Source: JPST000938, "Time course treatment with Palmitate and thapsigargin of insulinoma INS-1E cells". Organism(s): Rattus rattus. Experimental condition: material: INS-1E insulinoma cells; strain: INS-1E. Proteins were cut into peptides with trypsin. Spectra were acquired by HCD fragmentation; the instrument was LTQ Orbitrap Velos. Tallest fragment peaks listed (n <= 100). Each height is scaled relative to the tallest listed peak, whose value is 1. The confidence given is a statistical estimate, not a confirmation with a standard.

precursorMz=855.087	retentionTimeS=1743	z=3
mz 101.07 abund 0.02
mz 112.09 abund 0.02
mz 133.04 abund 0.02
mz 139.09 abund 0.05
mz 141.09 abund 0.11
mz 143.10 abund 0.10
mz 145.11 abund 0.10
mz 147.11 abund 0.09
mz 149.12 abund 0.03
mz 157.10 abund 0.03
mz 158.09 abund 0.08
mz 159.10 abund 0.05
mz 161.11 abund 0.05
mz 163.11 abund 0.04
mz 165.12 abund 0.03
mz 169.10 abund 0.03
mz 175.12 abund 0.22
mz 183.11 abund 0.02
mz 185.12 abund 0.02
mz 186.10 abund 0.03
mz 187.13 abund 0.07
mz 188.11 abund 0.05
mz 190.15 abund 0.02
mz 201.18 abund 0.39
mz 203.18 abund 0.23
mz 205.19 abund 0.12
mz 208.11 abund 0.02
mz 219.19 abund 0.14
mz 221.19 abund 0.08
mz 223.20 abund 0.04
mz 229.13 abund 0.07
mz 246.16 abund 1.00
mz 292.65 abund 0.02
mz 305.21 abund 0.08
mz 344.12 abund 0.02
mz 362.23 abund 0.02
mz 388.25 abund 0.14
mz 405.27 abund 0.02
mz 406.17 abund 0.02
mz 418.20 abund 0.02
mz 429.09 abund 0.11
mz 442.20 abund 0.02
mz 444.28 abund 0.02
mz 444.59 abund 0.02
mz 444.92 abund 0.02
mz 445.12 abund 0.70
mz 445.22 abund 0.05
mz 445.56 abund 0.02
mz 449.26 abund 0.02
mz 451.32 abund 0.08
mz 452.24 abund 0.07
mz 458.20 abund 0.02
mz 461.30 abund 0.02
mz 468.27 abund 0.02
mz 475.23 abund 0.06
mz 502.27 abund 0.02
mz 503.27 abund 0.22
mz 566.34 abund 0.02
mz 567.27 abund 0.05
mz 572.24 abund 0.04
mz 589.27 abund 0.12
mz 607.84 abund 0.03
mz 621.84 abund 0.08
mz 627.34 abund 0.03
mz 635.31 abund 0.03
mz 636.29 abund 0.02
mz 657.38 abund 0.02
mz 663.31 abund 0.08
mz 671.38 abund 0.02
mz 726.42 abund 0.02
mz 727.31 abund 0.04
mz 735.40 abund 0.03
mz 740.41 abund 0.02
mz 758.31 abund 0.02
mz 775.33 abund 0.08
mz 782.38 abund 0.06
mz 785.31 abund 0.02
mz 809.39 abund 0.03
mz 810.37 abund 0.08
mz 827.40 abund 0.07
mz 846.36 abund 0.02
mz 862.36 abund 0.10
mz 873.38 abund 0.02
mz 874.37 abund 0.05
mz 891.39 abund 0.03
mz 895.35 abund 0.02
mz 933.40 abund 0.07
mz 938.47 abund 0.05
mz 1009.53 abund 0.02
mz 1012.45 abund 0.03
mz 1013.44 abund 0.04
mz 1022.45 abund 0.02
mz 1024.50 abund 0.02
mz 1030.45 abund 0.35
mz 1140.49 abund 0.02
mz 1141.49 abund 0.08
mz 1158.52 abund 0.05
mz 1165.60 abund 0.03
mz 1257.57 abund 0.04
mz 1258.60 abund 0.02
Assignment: [iTRAQ8plex]-M[Oxidation]DC[Carbamidomethyl]FK[iTRAQ8plex]VQPASGENGGDAR
Est. probability: 0.99
PTMs: an iTRAQ 8-plex tag on the N-terminus, oxidation on M1, carbamidomethylation on C3 and an iTRAQ 8-plex tag on K5 | Formula: C92[13C]14H171N31[15N]2O36S2 | Share of listed intensity explained: 46% | Bond coverage: 15 of 17 | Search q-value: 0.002 | Neutral mass: 2562.239 Da | Stretches of unproven order: G11-E12, G15-D16
Peak labels: y1 +R 175.12, y2 +A 246.16, y4 +GD 418.20, y5 +G 475.23, y6 +N 589.27, y8 +GE 775.33, y9 +S 862.36, y10 +A 933.40, y11 +P 1030.45, y12 +Q 1158.52, y13 +V 1257.57, b1 +[iTRAQ8plex]-M[Oxidation] 452.24, b2 +D 567.27, b3 +C[Carbamidomethyl] 727.31, b4 +F 874.37, y1-NH3 158.09, y2-NH3 229.13, y5-NH3 458.20, y6-NH3 572.24, y8-NH3 758.31, y11-H2O 1012.45, y11-NH3 1013.44, y12-H2O 1140.49, y12-NH3 1141.49, b2-CH4SO 503.27, b3-CH4SO 663.31, b4-CH4SO 810.37, int. NGGD 344.12, int. PASGE 442.20, int. C[Carbamidomethyl]FK[iTRAQ8plex] 740.41, Imm-Q 101.07, Imm-R-NH3 112.09, Imm-C(cam) 133.04, intact tag 305.21